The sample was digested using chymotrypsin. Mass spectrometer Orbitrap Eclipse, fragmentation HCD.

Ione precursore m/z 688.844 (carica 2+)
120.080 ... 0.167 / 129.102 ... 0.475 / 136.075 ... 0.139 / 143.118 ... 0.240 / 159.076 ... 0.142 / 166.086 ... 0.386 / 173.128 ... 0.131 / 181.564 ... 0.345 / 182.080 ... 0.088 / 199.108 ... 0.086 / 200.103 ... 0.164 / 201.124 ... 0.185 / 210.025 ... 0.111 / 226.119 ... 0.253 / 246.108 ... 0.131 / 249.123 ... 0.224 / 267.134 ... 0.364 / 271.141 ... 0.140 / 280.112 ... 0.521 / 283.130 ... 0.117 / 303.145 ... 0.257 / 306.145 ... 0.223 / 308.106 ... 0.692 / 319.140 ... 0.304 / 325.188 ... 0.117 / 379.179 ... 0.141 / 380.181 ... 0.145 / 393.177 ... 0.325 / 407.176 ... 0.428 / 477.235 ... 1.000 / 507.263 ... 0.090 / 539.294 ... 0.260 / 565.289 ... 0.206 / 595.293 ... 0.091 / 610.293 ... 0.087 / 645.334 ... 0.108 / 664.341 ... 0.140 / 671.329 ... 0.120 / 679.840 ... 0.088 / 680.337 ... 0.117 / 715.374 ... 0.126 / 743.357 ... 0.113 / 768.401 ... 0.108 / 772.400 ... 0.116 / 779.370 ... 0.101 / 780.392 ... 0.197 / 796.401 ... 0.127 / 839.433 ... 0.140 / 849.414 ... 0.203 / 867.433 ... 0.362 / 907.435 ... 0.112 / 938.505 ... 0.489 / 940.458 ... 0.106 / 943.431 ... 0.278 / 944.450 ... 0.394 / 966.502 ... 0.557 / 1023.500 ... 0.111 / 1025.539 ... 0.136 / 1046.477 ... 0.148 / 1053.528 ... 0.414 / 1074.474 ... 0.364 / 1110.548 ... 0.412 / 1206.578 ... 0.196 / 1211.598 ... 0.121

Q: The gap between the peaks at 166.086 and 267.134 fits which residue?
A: Difference 101.048, in line with threonine (T) (residue mass 101.048).

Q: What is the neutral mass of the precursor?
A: It is 1375.673 Da, since (m/z − 1.00728) × 2 gives that value.

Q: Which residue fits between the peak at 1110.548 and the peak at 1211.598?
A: Delta = 101.050; match: threonine (T) (residue mass 101.048).

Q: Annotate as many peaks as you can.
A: imm. F (120.08); a2 (143.12); y1 (166.09); internal-SGT (246.11); y2-H2O (249.12); y2 (267.13); y3-H2O (306.15); y4-H2O (393.18); b5 (539.29); internal-PRDPGS (610.29); p-H2O^2+ (679.84); p-NH3^2+ (680.34); b8 (780.39); a9 (839.43); b9-H2O (849.41); b9 (867.43); a10 (938.51); b10 (966.50); a11 (1025.54); b11 (1053.53); b12 (1110.55); y12 (1206.58); b13 (1211.60)

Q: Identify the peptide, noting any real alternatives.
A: GLPRDPGSSVSGTF (0.99)

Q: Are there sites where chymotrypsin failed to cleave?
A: No, none.